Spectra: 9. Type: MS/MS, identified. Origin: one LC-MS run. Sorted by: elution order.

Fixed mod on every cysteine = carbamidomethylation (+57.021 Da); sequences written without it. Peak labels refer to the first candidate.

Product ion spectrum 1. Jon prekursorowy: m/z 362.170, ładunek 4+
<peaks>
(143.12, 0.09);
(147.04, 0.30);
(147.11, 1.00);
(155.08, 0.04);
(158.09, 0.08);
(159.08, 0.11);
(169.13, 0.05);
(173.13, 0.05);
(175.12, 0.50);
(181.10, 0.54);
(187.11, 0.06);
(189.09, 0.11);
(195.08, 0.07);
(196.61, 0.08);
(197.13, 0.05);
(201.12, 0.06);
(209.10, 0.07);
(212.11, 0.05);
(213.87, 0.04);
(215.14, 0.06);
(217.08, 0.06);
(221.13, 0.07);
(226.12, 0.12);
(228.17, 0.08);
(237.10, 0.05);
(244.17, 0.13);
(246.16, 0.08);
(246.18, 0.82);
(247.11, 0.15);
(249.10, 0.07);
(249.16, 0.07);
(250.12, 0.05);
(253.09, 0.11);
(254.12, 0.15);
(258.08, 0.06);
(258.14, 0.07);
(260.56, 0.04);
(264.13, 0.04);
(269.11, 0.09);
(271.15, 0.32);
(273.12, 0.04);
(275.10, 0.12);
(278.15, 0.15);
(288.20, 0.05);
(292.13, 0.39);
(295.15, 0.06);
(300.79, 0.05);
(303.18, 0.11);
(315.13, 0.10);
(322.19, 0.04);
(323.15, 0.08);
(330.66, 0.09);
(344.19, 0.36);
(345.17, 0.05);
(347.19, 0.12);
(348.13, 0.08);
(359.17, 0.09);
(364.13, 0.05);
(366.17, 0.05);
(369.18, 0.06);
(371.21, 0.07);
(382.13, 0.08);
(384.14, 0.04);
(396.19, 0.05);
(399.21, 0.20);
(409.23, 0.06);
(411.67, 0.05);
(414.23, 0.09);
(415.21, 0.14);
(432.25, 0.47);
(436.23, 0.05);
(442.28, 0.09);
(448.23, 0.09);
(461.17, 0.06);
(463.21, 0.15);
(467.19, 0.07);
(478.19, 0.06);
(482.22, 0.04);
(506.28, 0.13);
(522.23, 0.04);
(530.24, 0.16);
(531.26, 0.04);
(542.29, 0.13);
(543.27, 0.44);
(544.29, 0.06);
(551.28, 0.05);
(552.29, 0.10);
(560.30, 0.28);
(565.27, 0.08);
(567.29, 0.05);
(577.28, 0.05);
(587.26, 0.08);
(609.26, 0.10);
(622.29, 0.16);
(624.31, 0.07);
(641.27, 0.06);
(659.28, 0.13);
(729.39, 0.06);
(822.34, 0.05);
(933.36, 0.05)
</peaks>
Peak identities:
y1 +K: 147.11
y2 +M: 278.15
y3 +H: 415.21
y4 +D: 530.24
y5 +E: 659.28
y6 +Y: 822.34
y6^2: 411.67
b2 +NR: 271.15
b3 +Q: 399.21
b5 +PQ: 624.31
y5-18: 641.27
y7-17: 933.36
y7-17^2: 467.19
b2-17: 254.12
a3: 371.21
EDH-18 internal: 364.13
EDH internal: 382.13
DHM internal: 384.14
Suggested sequence: NRQPQYEDHMK (99%)
Formula: C60H92N20O20S | Neutral mass: 1444.651 Da | Residues the ladder does not order: N1-R2, P4-Q5

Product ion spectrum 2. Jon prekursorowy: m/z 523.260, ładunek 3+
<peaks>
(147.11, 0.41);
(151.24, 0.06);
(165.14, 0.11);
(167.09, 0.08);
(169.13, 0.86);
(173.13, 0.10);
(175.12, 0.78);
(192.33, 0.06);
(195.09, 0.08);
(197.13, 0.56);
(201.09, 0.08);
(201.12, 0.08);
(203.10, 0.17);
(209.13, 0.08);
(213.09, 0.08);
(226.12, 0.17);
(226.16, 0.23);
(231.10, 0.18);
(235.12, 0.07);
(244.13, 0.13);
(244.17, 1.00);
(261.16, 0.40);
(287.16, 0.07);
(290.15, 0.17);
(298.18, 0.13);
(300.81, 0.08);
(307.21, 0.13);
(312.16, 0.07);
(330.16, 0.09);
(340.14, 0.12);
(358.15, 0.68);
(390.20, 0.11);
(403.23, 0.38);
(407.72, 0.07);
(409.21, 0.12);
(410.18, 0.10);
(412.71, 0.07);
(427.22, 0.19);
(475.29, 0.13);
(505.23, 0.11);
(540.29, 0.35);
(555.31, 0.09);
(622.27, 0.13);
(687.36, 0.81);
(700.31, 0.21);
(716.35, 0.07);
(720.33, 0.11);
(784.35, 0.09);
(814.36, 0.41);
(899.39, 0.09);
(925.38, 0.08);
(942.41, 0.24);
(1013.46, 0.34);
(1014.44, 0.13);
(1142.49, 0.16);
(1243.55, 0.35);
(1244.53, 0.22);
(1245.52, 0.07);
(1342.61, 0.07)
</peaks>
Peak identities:
y1 +R: 175.12
y2 +D: 290.15
y3 +L: 403.23
y4 +H: 540.29
y5 +C: 700.31
y6 +N: 814.36
y7 +Q: 942.41
y8 +A: 1013.46
y9 +E: 1142.49
y10 +T: 1243.55
y10^2: 622.27
y11 +V: 1342.61
y12^2 +P: 720.33
b2 +KP: 226.16
b5 +VTE: 555.31
y7-17: 925.38
b2-17: 209.13
b3-18: 307.21
PVT internal: 298.18
PVTE internal: 427.22
Suggested sequence: KPVTEAQNCHLDR (99%)
Formula: C64H106N22O22S | Neutral mass: 1566.758 Da | Residues the ladder does not order: none

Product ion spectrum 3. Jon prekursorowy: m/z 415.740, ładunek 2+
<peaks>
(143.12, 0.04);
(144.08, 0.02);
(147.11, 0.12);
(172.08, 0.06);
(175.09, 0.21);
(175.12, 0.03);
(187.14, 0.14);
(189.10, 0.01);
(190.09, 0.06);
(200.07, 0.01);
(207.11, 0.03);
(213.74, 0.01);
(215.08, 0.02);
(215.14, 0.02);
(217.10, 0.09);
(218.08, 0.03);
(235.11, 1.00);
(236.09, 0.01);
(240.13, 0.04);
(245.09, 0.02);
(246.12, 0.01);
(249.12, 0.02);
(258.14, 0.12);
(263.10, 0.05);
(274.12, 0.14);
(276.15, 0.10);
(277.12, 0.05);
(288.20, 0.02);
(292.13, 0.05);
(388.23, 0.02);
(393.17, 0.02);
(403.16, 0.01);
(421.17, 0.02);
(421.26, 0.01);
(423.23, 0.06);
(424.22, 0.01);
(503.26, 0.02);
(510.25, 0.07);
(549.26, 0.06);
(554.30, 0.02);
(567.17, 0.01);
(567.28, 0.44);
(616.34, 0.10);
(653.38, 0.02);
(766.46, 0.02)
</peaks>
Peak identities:
y1 +R: 175.12
y3 +NV: 388.23
y4 +D: 503.26
y5 +L: 616.34
b2 +TI: 215.14
a2: 187.14
Suggested sequence: TILDNVR (90%)
Formula: C35H63N11O12 | Protein: Secernin 3 (Scrn3, A0A0G2K189) | Taxon: Rattus norvegicus | Neutral mass: 829.465 Da | Residues the ladder does not order: T1-I2, N5-V6

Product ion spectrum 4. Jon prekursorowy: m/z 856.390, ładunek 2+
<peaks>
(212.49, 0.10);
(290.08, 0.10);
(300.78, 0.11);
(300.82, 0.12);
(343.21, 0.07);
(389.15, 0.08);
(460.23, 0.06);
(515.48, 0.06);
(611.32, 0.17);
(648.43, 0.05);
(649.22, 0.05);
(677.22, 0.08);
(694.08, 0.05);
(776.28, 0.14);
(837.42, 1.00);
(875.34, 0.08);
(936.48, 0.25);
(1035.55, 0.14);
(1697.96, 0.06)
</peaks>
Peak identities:
y3 +PAR: 343.21
y6 +PGN: 611.32
y8 +PE: 837.42
y9 +V: 936.48
y10 +V: 1035.55
b7: 677.22
b8 +V: 776.28
b9 +V: 875.34
y9-17^2: 460.23
EC internal: 290.08
CEV internal: 389.15
Suggested sequence: SGGGECEVVPEPGNPAR (90%)
Formula: C69H110N22O27S | Neutral mass: 1710.765 Da | Residues the ladder does not order: S1-E7, P10-E11, P12-N14, P15-R17

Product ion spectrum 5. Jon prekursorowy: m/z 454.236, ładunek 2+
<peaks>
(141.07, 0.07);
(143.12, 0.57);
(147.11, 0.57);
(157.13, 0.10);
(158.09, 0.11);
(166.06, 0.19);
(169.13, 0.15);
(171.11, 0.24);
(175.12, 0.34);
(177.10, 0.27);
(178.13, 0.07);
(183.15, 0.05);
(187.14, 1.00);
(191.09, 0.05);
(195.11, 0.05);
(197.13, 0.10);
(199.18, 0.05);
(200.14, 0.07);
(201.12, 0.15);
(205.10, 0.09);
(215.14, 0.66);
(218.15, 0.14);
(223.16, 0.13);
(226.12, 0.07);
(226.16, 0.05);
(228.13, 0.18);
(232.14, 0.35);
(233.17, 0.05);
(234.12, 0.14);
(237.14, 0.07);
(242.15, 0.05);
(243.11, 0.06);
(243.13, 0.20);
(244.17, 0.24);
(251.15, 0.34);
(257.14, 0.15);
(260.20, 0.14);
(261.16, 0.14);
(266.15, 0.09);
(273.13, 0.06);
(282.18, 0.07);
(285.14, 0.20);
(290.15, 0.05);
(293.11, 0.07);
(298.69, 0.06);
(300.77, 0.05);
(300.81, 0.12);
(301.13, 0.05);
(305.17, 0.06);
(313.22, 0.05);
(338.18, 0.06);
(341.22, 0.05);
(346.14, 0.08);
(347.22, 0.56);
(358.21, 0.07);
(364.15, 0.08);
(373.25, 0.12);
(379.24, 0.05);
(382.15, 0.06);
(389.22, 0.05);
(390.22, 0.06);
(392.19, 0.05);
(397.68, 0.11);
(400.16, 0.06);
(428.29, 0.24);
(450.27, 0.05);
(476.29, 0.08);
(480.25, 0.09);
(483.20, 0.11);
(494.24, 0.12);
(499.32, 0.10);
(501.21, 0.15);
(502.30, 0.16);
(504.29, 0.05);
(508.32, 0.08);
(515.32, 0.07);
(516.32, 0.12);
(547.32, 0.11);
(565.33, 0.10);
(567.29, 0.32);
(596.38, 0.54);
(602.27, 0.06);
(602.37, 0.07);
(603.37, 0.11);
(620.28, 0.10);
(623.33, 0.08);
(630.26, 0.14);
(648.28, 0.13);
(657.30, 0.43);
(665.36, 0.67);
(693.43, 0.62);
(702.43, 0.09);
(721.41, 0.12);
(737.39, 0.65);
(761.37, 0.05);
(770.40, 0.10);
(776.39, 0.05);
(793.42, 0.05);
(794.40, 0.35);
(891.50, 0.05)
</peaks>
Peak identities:
y1 +K: 147.11
y2 +L: 260.20
y4 +TF: 508.32
y5 +D: 623.33
y6 +F: 770.40
b2 +HF: 285.14
b3 +D: 400.16
b4 +T: 501.21
b5 +F: 648.28
b6 +L: 761.37
b3-18: 382.15
b4-18: 483.20
b5-18: 630.26
a2: 257.14
a5: 620.28
Suggested sequence: HFDTFLK (90%)
Formula: C44H62N10O11 | Neutral mass: 906.457 Da | Residues the ladder does not order: none

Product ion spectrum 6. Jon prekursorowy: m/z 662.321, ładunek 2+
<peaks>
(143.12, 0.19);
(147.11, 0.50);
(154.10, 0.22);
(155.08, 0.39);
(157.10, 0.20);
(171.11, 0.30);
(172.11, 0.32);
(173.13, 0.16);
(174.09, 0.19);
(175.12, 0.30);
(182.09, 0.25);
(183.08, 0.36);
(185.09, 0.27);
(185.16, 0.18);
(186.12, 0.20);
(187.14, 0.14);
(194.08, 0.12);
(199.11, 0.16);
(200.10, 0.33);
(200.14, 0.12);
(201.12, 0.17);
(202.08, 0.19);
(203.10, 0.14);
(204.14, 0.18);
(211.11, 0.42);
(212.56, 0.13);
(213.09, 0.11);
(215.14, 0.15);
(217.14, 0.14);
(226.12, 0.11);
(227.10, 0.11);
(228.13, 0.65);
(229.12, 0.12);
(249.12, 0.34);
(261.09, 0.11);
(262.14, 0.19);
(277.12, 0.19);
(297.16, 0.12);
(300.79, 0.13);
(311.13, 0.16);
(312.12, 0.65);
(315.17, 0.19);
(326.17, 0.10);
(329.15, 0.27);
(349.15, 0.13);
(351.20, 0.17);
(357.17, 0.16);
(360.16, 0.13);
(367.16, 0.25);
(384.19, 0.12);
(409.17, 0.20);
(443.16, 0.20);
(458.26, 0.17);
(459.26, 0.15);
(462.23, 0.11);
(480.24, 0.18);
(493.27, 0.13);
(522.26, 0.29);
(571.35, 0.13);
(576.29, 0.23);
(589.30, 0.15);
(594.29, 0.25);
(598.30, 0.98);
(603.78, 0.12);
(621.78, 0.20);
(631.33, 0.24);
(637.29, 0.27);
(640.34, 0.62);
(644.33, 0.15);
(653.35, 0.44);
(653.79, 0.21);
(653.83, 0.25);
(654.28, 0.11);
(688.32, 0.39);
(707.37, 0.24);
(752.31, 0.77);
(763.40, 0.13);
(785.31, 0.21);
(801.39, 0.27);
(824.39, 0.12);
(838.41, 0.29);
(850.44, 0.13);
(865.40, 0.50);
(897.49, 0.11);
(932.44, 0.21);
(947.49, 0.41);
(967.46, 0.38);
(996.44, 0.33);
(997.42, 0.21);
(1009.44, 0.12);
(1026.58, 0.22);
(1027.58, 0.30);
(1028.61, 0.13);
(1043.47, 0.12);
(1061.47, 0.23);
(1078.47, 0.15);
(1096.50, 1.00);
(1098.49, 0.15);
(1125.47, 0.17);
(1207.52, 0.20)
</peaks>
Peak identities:
y1 +K: 147.11
y3 +GF: 351.20
y4 +E: 480.24
y5 +N: 594.29
y6 +L: 707.37
y7 +M: 838.41
y8 +E: 967.46
y9 +E: 1096.50
b2 +VQ: 228.13
b3 +E: 357.17
y4-18: 462.23
y9-18: 1078.47
y10-17: 1207.52
y10-18^2: 603.78
b2-17: 211.11
a2: 200.14
precursor-17^2: 653.79
Suggested sequence: VQEEMLNEGFK (90%)
Formula: C57H90N14O20S | Protein: RCG28487 (Gbp7, A6HW64) | Taxon: Rattus norvegicus | Neutral mass: 1322.627 Da | Residues the ladder does not order: V1-Q2, G9-F10
Probable second peptide in the scan: QAEMLDDLM[+15.9949]DK, charge 2, m/z 662.79; its peaks: b2 200.10, y2 262.14, b3 329.15, y3 409.17, y4 522.26, y5 637.29, y6 752.31, y7 865.40, y8 996.44, y9 1125.47

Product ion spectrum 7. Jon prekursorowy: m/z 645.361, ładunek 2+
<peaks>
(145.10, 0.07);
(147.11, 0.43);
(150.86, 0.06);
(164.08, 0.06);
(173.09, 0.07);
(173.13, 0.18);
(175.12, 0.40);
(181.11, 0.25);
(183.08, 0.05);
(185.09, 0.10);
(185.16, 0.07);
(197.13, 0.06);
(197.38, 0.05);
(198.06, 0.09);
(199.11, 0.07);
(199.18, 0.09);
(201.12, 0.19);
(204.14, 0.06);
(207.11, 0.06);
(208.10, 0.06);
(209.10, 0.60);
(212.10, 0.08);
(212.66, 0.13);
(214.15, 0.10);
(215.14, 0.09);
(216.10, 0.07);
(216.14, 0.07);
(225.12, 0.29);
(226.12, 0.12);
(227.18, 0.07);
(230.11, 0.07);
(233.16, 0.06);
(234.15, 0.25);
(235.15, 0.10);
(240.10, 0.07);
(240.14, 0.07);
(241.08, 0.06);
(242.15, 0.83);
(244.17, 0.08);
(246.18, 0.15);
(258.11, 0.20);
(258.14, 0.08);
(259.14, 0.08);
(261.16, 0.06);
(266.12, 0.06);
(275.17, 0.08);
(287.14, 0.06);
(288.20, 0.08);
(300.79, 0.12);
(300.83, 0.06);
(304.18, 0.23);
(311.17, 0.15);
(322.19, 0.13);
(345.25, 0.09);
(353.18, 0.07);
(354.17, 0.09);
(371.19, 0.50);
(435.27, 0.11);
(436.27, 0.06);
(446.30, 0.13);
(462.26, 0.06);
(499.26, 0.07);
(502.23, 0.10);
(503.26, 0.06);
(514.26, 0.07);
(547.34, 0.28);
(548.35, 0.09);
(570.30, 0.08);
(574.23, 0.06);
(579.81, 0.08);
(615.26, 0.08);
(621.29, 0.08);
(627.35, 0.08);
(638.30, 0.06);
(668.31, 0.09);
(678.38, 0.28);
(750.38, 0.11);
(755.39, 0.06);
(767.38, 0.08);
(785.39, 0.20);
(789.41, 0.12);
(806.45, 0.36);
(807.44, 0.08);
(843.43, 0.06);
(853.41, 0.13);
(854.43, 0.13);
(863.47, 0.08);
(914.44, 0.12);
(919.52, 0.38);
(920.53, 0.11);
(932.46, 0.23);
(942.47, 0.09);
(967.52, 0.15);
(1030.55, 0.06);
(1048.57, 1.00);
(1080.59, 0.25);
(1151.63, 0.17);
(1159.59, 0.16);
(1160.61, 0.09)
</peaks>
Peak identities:
y1 +K: 147.11
y2 +V: 246.18
y3 +V: 345.25
y4 +T: 446.30
y5 +T: 547.34
y6 +M: 678.38
y7 +Q: 806.45
y8 +L: 919.52
y9 +E: 1048.57
b2 +IQ: 242.15
b3 +E: 371.19
y7-17: 789.41
y9-18: 1030.55
y10-17: 1159.59
y10-18^2: 579.81
b2-17: 225.12
b3-18: 353.18
b3-17: 354.17
a2: 214.15
ELQM internal: 502.23
Suggested sequence: IQELQMTTVVK (99%)
Formula: C56H100N14O18S | Protein: Threonine synthase-like 2 (Thnsl2, Q5M7T9) | Taxon: Rattus norvegicus | Neutral mass: 1288.707 Da | Residues the ladder does not order: I1-Q2

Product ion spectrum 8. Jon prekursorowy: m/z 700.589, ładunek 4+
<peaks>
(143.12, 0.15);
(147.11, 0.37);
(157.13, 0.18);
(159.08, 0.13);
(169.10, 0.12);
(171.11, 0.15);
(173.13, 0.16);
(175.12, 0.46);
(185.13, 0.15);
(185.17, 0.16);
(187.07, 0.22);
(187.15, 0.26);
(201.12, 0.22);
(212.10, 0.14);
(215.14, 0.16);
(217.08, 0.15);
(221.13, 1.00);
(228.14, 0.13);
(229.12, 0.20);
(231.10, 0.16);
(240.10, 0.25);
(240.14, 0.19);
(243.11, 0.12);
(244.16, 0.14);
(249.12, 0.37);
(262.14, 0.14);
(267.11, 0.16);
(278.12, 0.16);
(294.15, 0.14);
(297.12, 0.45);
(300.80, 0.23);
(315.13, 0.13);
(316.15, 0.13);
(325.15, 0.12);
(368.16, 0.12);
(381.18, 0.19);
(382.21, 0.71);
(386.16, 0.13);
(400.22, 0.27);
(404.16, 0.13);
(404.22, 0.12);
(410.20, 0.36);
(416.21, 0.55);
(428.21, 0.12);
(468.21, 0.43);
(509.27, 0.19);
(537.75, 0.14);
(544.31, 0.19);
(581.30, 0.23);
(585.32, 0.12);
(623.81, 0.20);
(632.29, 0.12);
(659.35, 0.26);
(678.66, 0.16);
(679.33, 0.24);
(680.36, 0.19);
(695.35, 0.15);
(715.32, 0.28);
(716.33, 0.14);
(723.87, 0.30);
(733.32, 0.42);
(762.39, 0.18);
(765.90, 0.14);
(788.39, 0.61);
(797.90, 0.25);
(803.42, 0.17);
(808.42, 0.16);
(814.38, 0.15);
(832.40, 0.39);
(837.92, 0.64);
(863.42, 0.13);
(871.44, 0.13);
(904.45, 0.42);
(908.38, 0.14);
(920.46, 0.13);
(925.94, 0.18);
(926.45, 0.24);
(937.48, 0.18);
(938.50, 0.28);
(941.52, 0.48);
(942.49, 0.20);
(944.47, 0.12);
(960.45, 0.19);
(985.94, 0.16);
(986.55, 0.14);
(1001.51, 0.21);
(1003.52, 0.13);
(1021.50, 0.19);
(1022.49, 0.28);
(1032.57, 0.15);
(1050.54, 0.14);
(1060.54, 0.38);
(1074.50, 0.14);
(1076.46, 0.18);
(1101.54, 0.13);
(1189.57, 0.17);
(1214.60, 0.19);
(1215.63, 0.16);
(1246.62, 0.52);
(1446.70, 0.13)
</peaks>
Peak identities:
y1 +K: 147.11
y2 +M[+15.9949]: 294.15
y3 +S: 381.18
y4 +S: 468.21
y5 +L: 581.30
y6 +V: 680.36
y7 +Q: 808.42
y8 +E: 937.48
y9 +L: 1050.54
y13^2: 762.39
y14^2 +A: 797.90
y15^2 +M: 863.42
y16^2 +N: 920.46
b2 +EH: 267.11
b3 +H: 404.16
b6 +LSE: 733.32
b7 +V: 832.40
b8 +Q: 960.45
b9 +N: 1074.50
b9^2: 537.75
y9-64: 986.55
y14-64^2: 765.90
y21-18^2: 1189.57
b3-18: 386.16
b6-18: 715.32
b7-18: 814.38
SEV internal: 316.15
Suggested sequence: EHHLSEVQNMASEEKLEQVLSSM[+15.9949]K (99%)
Formula: C116H191N33O43S2 | Protein: Isocitrate dehydrogenase [NAD] subunit beta, mitochondrial (Idh3B, Q68FX0) | Taxon: Rattus norvegicus | Neutral mass: 2798.327 Da | Residues the ladder does not order: E1-H2, L4-E6, S12-K15

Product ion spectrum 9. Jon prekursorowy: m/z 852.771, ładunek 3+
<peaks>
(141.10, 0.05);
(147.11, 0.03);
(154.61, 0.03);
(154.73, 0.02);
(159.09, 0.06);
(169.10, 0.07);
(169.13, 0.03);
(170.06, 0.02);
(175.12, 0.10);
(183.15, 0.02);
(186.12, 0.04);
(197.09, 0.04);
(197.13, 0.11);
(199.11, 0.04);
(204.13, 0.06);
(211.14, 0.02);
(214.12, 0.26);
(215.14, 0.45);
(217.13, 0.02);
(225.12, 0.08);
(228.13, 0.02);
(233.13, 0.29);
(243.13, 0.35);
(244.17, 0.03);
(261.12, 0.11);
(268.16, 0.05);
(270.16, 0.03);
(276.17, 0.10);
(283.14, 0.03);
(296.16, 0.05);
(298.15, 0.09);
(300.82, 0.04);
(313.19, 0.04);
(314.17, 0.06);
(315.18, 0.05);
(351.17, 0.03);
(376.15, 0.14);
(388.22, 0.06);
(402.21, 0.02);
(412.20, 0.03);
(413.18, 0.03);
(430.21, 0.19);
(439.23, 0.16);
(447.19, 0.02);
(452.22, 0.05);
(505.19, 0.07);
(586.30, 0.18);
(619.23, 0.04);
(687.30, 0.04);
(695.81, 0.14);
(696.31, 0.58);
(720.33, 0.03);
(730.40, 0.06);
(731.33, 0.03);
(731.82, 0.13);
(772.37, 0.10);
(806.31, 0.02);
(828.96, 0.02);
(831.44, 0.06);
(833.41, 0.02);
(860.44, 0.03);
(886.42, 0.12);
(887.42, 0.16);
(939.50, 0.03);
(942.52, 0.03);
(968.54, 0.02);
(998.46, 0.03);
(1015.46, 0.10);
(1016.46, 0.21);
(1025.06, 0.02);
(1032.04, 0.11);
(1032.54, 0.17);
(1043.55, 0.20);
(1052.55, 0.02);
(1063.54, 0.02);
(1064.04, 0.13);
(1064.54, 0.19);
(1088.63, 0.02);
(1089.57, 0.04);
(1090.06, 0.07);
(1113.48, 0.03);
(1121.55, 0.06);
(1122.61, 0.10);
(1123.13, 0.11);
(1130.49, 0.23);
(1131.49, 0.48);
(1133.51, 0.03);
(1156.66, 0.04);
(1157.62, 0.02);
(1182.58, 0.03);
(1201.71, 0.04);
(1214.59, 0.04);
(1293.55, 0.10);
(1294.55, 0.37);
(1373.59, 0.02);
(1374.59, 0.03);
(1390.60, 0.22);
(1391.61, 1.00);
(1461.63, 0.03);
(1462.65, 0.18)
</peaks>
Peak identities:
y1 +K: 147.11
y2 +G: 204.13
y3 +M[+15.9949]: 351.17
y4 +T: 452.22
y16^2: 860.44
y19^2 +PFY: 1064.04
y20^2 +D: 1121.55
y21^2 +W: 1214.59
b2 +KW: 315.18
b3 +D: 430.21
y2-18: 186.12
y4-64: 388.22
y19-64^2: 1032.04
b2-17: 298.15
b3-18: 412.20
b3-17: 413.18
a3: 402.21
imm W: 159.09
y19-64^2 isotope: 1032.54
y19^2 isotope: 1064.54
Suggested sequence: KWDPFYSEILGRPTTLAETM[+15.9949]GK (90%)
Formula: C116H178N28O35S | Neutral mass: 2555.291 Da | Residues the ladder does not order: P4-Y6, S7-E18

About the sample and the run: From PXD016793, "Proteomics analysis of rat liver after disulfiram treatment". Sample organism: Rattus norvegicus. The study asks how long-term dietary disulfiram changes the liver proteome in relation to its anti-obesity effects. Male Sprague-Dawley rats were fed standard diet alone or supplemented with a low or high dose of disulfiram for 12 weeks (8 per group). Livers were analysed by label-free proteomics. Recorded for this sample: strain: Sprague-Dawley; material: liver; treatment: none (standard diet alone); dose: 0 mg/kg body weight; medium: standard diet; time: 12 weeks. Peptides were generated by digestion with trypsin. Tandem mass spectra were obtained on Q Exactive by means of HCD fragmentation.